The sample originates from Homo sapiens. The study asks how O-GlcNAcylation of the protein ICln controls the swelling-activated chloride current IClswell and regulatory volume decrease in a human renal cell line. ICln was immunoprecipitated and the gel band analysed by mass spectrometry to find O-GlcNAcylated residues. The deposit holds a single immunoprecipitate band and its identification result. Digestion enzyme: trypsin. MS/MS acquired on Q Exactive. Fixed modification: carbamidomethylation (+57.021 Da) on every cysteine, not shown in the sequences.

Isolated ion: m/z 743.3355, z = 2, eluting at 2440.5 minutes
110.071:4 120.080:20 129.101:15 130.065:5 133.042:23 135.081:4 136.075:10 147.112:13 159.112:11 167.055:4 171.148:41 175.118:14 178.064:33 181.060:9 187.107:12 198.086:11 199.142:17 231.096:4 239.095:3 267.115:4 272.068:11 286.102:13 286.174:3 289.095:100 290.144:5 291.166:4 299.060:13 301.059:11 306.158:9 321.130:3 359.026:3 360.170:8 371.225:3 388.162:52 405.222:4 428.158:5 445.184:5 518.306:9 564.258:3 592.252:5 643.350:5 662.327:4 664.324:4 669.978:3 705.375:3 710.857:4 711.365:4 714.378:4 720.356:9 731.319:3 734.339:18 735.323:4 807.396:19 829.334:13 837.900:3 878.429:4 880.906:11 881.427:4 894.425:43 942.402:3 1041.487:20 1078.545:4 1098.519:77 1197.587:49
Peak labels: y1 175.118; y2 306.158; y3 405.222; y4 518.306; y7 807.396; y8 894.425; y9 1041.487; y10 1098.519; y11 1197.587; b2 289.095; b3 388.162; b4 445.184; b5 592.252; b2-NH3 272.068; b4-NH3 428.158; a1 133.042; a3 360.170; a5 564.258; parent-H2O++ 734.339; immonium F 120.080
Sequence: CQVGFSSSDLVMR, 99%
Elemental formula: C61H100N18O21S2 | Theoretical neutral mass: 1484.6752 Da | Precursor mass error: -12.6 ppm | Bond coverage: 9 of 12 | From protein: Insulin gene enhancer protein ISL-2 (ISL2, Q96A47) | Organism: Homo sapiens | Measured neutral mass: 1484.656 Da | Order taken from the database: C1-Q2, S7-D9